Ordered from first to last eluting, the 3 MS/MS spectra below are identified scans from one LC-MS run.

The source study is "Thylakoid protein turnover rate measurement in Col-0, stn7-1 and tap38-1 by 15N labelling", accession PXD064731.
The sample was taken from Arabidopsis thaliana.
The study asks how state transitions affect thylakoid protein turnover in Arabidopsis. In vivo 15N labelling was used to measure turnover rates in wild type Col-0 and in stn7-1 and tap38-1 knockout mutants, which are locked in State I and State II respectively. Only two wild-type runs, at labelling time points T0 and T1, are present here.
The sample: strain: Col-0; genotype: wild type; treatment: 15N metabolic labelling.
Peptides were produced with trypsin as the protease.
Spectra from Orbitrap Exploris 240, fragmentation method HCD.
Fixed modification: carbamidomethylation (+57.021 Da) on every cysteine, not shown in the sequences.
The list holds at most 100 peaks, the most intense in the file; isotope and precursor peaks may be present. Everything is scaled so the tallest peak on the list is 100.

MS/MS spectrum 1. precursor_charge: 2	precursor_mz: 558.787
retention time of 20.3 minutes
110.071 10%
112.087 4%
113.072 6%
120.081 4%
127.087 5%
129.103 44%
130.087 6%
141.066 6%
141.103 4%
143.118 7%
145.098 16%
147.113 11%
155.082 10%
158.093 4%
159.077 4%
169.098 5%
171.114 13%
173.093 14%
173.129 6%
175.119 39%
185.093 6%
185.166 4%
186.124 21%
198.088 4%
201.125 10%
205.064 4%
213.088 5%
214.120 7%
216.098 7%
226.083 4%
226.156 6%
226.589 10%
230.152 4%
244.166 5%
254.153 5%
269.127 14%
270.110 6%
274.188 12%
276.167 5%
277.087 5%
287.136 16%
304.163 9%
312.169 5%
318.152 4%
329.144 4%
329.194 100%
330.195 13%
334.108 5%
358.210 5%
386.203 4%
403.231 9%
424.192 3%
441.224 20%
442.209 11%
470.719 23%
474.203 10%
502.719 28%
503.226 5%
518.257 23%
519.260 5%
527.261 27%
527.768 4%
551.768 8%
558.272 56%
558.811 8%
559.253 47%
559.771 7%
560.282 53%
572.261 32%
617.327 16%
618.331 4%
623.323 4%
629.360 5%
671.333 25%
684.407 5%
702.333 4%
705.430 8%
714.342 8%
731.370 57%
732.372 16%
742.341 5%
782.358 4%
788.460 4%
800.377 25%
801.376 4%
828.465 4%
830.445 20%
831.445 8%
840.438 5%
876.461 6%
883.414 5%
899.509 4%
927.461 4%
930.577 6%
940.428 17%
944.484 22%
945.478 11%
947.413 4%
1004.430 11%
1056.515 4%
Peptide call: ATNVNVDEVR (99%)
Modified residues: none
Backbone bonds with an ion: 8 of 9
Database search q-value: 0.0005
Labelled peaks:
| m/z | ion |
|---|---|
| 175.119 | y1 |
| 274.188 | y2 |
| 403.231 | y3 |
| 518.257 | y4 |
| 617.327 | y5 |
| 731.370 | y6 |
| 830.445 | y7 |
| 944.484 | y8 |
| 173.093 | b2 |
| 287.136 | b3 |
| 386.203 | b4 |
| 714.342 | b7 |
| 158.093 | y1-NH3 |
| 927.461 | y8-NH3 |
| 155.082 | b2-H2O |
| 269.127 | b3-H2O |
| 270.110 | b3-NH3 |
| 145.098 | a2 |
| 358.210 | a4 |
| 329.144 | internal NVD |
| 112.087 | immonium R-NH3 |
| 519.260 | y4 iso1 |
| 618.331 | y5 iso1 |
| 732.372 | y6 iso1 |
| 831.445 | y7 iso1 |

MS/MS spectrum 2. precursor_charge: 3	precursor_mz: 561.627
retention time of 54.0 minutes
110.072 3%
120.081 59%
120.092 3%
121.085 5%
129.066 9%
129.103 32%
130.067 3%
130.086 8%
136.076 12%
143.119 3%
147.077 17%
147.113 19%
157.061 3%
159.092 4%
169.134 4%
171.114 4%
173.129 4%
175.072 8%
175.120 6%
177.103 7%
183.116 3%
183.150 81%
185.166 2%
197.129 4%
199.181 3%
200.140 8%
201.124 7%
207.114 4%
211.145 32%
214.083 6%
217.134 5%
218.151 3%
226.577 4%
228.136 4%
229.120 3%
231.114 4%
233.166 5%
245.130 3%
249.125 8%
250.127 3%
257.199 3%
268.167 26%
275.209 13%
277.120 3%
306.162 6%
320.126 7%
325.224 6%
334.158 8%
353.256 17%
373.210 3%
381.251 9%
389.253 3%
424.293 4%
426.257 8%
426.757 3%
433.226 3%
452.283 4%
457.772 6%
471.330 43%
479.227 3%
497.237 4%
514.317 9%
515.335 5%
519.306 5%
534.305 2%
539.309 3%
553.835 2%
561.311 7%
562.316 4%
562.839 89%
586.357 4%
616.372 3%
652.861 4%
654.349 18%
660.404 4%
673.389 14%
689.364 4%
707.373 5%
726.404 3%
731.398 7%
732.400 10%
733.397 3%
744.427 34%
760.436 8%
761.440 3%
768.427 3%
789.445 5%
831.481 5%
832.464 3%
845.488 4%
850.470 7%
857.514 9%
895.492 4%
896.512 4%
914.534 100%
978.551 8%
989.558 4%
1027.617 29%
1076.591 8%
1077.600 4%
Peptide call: SSGFDLSSLESAINKK (98%)
Modified residues: none
Backbone bonds with an ion: 10 of 15
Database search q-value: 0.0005
Labelled peaks:
| m/z | ion |
|---|---|
| 147.113 | y1 |
| 275.209 | y2 |
| 389.253 | y3 |
| 660.404 | y6 |
| 789.445 | y7 |
| 989.558 | y9 |
| 1076.591 | y10 |
| 652.861 | y12 2+ |
| 726.404 | y13 2+ |
| 175.072 | b2 |
| 129.103 | y1-H2O |
| 130.086 | y1-NH3 |
| 257.199 | y2-H2O |
| 157.061 | b2-H2O |
| 214.083 | b3-H2O |
| 147.077 | a2 |
| 120.081 | immonium F |
| 121.085 | immonium F iso1 |
| 1077.600 | y10 iso1 |

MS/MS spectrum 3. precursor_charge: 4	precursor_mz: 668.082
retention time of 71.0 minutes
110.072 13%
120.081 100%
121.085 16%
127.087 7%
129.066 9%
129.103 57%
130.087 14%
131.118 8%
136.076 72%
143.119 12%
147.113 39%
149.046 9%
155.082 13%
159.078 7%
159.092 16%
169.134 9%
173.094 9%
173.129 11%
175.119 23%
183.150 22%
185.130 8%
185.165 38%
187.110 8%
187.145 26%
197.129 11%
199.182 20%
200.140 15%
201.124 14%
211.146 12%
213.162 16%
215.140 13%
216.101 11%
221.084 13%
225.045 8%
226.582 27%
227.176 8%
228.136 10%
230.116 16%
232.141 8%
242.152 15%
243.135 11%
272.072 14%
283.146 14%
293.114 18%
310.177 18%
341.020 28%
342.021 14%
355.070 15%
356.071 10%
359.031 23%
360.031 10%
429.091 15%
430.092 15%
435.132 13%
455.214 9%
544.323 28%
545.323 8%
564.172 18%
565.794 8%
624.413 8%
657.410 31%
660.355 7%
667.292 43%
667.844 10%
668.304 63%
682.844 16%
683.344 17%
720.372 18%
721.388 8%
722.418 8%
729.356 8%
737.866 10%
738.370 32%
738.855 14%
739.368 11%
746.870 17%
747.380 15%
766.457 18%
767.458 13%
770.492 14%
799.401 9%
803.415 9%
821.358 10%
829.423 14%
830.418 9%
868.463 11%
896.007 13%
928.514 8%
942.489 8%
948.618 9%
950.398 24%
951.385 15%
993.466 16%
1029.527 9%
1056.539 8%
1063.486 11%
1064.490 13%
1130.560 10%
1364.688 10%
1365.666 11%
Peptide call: KFGGSDNDELLQSFTSLFKDEYK selected as M+1 (99%)
Modified residues: none
Backbone bonds with an ion: 11 of 22
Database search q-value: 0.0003
Labelled peaks:
| m/z | ion |
|---|---|
| 147.113 | y1 |
| 310.177 | y2 |
| 829.423 | y6 |
| 942.489 | y7 |
| 1029.527 | y8 |
| 1130.560 | y9 |
| 565.794 | y9 2+ |
| 1364.688 | y11 |
| 682.844 | y11 2+ |
| 746.870 | y12 2+ |
| 803.415 | y13 2+ |
| 821.358 | b8 |
| 950.398 | b9 |
| 1063.486 | b10 |
| 129.103 | y1-H2O |
| 130.087 | y1-NH3 |
| 737.866 | y12-H2O 2+ |
| 738.370 | y12-NH3 2+ |
| 120.081 | immonium F |
| 136.076 | immonium Y |
| 121.085 | immonium F iso1 |
| 683.344 | y11 2+ iso1 |
| 1064.490 | b10 iso1 |